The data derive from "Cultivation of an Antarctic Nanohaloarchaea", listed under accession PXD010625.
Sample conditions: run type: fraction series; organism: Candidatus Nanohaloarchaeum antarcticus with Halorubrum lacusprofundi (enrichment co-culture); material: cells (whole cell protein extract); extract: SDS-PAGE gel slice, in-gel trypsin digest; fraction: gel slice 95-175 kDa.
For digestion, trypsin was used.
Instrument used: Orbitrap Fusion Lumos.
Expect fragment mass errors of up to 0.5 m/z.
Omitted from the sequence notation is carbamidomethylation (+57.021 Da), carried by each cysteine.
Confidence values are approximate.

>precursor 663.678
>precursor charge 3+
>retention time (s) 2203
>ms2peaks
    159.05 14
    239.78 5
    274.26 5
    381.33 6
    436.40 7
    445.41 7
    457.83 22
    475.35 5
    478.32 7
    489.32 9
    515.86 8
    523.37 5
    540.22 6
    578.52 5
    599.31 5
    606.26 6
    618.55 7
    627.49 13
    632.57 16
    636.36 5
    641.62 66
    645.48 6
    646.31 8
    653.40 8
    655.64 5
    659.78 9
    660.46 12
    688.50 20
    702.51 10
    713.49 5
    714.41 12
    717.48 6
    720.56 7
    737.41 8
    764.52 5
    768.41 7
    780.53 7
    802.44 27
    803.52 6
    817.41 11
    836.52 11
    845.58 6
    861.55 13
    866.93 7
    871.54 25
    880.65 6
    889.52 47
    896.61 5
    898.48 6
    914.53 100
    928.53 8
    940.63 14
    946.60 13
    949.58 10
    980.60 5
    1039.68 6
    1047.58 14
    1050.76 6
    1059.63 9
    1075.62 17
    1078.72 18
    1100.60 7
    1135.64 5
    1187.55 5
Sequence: [Gln->pyro-Glu]-QRLPPLNSWPDNVNLDK
Probability: 0.99
Could also be: none
PTMs: cyclisation to pyroglutamate on the N-terminus | Chemical formula: C89H137N25O27 | Calculated monoisotopic mass: 1988.0116 Da | Matched intensity: 49% | Bonds covered: 10 of 16 | Order not shown by the fragments: Q1-R2, P5-L6, N12-V13, N14-K17
Fragment assignments: Imm-W at 159.05 | b4 2+ at 239.78 | b3 at 381.33 | b8-H2O 2+ at 436.40 | b8 2+ at 445.41 | y8 2+ at 457.83 | b4 at 478.32 | y4 at 489.32 | a6 at 660.46 | b6 at 688.50 | y6 at 702.51 | b7 at 802.44 | b7 isotope at 803.52 | y7 at 817.41 | y15 2+ at 861.55 | b8-H2O at 871.54 | b8 at 889.52 | y8 at 914.53 | b9 at 1075.62 | y9 at 1100.60 | y10 at 1187.55